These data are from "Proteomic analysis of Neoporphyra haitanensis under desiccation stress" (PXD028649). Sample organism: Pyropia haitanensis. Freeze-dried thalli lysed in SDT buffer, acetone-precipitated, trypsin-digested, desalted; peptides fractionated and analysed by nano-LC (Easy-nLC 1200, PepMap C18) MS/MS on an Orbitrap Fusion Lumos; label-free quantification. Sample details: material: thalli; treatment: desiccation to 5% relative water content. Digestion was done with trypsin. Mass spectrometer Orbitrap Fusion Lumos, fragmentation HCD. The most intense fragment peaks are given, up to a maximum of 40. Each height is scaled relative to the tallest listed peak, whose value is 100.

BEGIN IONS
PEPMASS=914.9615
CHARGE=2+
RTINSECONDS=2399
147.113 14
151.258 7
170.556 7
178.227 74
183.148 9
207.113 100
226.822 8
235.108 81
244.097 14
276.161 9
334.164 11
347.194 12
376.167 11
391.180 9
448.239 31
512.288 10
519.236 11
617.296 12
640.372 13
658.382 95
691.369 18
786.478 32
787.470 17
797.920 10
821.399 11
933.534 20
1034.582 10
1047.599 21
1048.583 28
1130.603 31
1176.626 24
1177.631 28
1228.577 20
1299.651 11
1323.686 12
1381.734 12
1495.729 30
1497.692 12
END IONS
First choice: AYVDGFENFKPITAEK
Estimated probability: 0.99
Calculated monoisotopic mass: 1827.9043 Da
Error: +2.3 ppm
Cleavages seen: 12 of 15
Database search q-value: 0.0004
Protein match: Uncharacterized protein (I4F81_009152, A0ACC3C9I3)
Protein positions: 390-405
Measured neutral mass: 1827.908 Da
Peak annotations: y1 = 147.113, a2 = 207.113, b2 = 235.108, y2 = 276.161, y3 = 347.194, y4 = 448.239, y6-H2O = 640.372, y6 = 658.382, y7 = 786.478, y14++ = 797.920, y8 = 933.534, y9 = 1047.599, y10 = 1176.626, y10 iso1 = 1177.631, y11 = 1323.686, y13 = 1495.729